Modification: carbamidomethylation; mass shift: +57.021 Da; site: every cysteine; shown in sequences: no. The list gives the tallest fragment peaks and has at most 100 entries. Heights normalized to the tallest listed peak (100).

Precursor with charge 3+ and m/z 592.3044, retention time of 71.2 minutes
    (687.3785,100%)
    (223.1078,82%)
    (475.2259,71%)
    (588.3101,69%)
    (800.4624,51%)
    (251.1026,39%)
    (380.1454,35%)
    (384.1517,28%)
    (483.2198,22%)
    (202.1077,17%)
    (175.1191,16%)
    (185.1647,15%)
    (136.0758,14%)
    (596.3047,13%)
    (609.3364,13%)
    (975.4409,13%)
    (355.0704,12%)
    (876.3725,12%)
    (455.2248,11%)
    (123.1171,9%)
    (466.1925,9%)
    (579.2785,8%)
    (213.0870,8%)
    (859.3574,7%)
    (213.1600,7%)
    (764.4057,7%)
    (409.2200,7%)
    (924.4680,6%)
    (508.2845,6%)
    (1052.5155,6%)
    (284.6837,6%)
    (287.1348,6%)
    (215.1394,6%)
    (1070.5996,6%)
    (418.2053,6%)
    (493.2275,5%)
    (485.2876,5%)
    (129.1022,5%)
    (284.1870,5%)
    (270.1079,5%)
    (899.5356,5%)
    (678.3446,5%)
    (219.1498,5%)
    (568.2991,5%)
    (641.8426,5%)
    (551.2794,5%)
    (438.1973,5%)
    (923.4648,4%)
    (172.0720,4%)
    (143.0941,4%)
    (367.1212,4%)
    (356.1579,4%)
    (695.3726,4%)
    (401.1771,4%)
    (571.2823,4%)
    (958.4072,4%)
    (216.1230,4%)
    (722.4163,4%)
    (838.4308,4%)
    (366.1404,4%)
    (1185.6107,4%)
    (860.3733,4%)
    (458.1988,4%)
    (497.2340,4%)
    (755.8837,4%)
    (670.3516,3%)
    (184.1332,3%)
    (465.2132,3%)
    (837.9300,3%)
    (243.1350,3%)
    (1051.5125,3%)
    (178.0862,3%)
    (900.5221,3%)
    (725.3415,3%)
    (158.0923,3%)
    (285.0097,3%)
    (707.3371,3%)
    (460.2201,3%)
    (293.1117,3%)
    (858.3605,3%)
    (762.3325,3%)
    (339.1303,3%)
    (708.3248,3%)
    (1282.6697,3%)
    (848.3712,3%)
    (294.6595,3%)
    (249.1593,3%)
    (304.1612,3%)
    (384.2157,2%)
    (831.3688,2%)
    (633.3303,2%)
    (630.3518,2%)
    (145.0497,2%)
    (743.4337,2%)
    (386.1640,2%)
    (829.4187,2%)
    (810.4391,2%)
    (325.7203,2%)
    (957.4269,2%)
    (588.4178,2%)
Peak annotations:
175.1191  y1 +R
304.1612  y2 +E
418.2053  y3 +N
475.2259  y4 +G
588.3101  y5 +I
294.6595  y5^2
687.3785  y6 +V
800.4624  y7 +I
899.5356  y8 +V
1070.5996  y10 +GN
1282.6697  y12 +PD
641.8426  y12^2
251.1026  b2 +SY
380.1454  b3 +E
493.2275  b4 +L
762.3325  b7 +PDG
876.3725  b8 +N
975.4409  b9 +V
158.0923  y1-17
287.1348  y2-17
401.1771  y3-17
458.1988  y4-17
571.2823  y5-17
670.3516  y6-17
633.3303  y12-17^2
858.3605  b8-18
957.4269  b9-18
958.4072  b9-17
223.1078  a2
172.0720  int GN
185.1647  int VI-28
213.0870  int PD
213.1600  int VI
215.1394  int EL-28
243.1350  int EL
270.1079  int PDG
293.1117  int YE
384.1517  int PDGN
386.1640  int DGNV
483.2198  int PDGNV
596.3047  int PDGNVI
136.0758  imm Y
Candidate sequences: {"SYELPDGNVIVIGNER": "very high"}
PTMs: none
Formula: C77H123N21O27
Calculated mass: 1773.8897 Da
Matched intensity: 72%
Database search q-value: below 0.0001
Organism: Ectocarpus siliculosus
Measured neutral mass: 1773.891 Da
Likely interfering peptide: VFYRDIEQLTVYAR [z=3] - y3 409.2200, y4 508.2845, y5 609.3364, y6 722.4163, b7 923.4648

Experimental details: Source species: Ectocarpus siliculosus. Recorded for this sample: strain: Ec32; material: histones from isolated nuclei; extract: acid-extracted histones, SDS-PAGE gel band, protease digest. The digesting enzyme was trypsin. Setup: Q Exactive HF-X, HCD.